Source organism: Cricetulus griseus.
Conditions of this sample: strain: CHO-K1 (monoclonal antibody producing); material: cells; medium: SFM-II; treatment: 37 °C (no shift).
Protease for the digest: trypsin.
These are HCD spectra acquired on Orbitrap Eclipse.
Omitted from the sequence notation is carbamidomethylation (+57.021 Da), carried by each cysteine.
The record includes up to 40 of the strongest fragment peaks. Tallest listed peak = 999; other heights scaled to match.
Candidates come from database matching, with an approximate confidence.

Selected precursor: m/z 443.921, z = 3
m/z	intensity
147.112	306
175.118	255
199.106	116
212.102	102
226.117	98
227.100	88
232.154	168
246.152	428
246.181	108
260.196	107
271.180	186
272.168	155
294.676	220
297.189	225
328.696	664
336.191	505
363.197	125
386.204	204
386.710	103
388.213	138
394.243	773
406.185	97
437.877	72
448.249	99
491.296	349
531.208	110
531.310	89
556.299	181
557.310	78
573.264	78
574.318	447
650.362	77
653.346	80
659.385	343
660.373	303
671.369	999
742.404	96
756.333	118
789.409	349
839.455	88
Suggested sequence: KPAPPPAPPQTTK
Confidence: 99%
Also possible: none
Mods: none | Formula: C61H100N16O17 | Calculated monoisotopic mass: 1328.7452 Da | Share of listed intensity explained: 56% | Bonds covered: 7 of 12 | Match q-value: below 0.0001 | Measured neutral mass: 1328.741 Da | Stretches of unproven order: K1-A3, P9-T12
Peaks accounted for:
147.112	306	y1
175.118	255	unassigned
199.106	116	unassigned
212.102	102	unassigned
226.117	98	int(PQ)
227.100	88	unassigned
232.154	168	unassigned
246.152	428	b5^2
246.181	108	unassigned
260.196	107	unassigned
271.180	186	unassigned
272.168	155	unassigned
294.676	220	b6^2
297.189	225	b3
328.696	664	unassigned
336.191	505	y6^2
363.197	125	y7-NH3^2
386.204	204	unassigned
386.710	103	unassigned
388.213	138	unassigned
394.243	773	b4
406.185	97	unassigned
437.877	72	unassigned
448.249	99	unassigned
491.296	349	b5
531.208	110	unassigned
531.310	89	unassigned
556.299	181	unassigned
557.310	78	int(PPPAPP)
573.264	78	unassigned
574.318	447	y5
650.362	77	unassigned
653.346	80	unassigned
659.385	343	b7
660.373	303	unassigned
671.369	999	y6
742.404	96	y7
756.333	118	unassigned
789.409	349	unassigned
839.455	88	y8